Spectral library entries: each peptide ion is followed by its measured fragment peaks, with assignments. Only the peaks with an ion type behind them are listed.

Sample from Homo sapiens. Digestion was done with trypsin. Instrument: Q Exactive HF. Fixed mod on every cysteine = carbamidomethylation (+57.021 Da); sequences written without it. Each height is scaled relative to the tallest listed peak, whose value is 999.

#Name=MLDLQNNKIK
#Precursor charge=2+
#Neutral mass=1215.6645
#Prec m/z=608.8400
| idx | ProductMz | Intensity | assignment |
| ----- | ----- | ----- | ----- |
| 1 | 104.05 | 464 | M immonium |
| 2 | 129.10 | 655 | y1-H2O |
| 3 | 130.09 | 133 | y1-NH3 |
| 4 | 147.11 | 450 | y1 |
| 5 | 217.14 | 999 | a2 |
| 6 | 245.13 | 102 | b2 |
| 7 | 260.20 | 76 | y2 |
| 8 | 360.16 | 389 | b3 |
| 9 | 486.78 | 62 | y8++ |
| 10 | 543.32 | 79 | y9++ |
| 11 | 616.38 | 261 | y5 |
| 12 | 744.44 | 71 | y6 |
| 13 | 857.52 | 138 | y7 |
| 14 | 972.55 | 373 | y8 |
END
Assignment confidence: 0.99